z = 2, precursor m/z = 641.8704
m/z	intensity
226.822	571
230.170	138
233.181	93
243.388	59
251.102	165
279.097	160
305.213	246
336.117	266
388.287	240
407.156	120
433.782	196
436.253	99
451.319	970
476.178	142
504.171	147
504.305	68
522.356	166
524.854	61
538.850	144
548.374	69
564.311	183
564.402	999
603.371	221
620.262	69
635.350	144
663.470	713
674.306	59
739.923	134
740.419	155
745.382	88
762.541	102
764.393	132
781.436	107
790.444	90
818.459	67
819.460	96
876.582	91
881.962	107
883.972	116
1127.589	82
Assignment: DYGANVVLK(tmtpro)
ID confidence: 0.99
Modified residues: a TMTpro tag on K9
Monoisotopic mass: 1281.7253 Da
Species: Bdellovibrio bacteriovorus
Precursor neutral mass: 1281.726 Da
Order not shown by the fragments: D1-Y2
Labelled peaks:
226.822	571	?
230.170	138	?
233.181	93	?
243.388	59	?
251.102	165	a2
279.097	160	b2
305.213	246	whole tag
336.117	266	b3
388.287	240	?
407.156	120	b4
433.782	196	?
436.253	99	?
451.319	970	y1
476.178	142	?
504.171	147	b5-17
504.305	68	?
522.356	166	?
524.854	61	?
538.850	144	?
548.374	69	?
564.311	183	?
564.402	999	y2
603.371	221	?
620.262	69	b6
635.350	144	?
663.470	713	y3
674.306	59	?
739.923	134	?
740.419	155	?
745.382	88	?
762.541	102	y4
764.393	132	?
781.436	107	?
790.444	90	?
818.459	67	?
819.460	96	?
876.582	91	y5
881.962	107	?
883.972	116	?
1127.589	82	?

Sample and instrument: Proteolysis was carried out with trypsin. Acquired on Orbitrap Fusion Lumos.